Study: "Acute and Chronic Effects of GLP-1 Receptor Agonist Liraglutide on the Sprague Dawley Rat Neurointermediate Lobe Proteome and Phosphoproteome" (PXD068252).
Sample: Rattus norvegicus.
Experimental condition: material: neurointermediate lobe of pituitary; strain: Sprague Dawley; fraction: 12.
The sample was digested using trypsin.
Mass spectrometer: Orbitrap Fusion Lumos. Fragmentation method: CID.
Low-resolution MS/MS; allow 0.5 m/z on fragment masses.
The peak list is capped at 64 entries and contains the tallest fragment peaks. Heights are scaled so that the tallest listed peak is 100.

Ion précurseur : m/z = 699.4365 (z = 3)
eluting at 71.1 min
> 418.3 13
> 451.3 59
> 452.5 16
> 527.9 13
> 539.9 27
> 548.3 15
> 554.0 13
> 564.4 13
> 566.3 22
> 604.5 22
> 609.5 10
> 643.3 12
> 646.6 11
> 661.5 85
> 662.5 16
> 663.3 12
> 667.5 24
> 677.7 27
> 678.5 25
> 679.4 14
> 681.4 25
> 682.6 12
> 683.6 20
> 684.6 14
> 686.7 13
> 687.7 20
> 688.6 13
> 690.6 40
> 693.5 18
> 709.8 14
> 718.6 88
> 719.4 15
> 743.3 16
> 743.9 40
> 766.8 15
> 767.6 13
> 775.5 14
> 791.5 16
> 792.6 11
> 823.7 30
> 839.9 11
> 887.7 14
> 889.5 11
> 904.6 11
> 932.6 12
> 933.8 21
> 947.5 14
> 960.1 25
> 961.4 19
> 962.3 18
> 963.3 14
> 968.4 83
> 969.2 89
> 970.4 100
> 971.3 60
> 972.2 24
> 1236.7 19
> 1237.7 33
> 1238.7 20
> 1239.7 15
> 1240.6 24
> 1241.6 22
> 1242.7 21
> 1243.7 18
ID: [TMTpro]-IK[TMTpro]VEENNPLK[TMTpro] (confidence 0.99)
Elemental formula: C76[13C]21H165N17[15N]6O26; Calculated mass: 2095.2823 Da; Mass error: +2.6 ppm; Matched intensity: 27%; Bonds covered: 7 of 9; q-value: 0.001; Precursor neutral mass: 2095.288 Da
Interpreted peaks: 418.3 is b1, 451.3 is y1, 452.5 is y1 iso1, 539.9 is b4^2, 564.4 is y2, 604.5 is b5^2, 661.5 is y3, 662.5 is y3 iso1, 693.5 is prec-18^3, 718.6 is b7^2, 775.5 is y4, 823.7 is b9^2, 889.5 is y5, 932.6 is b3-17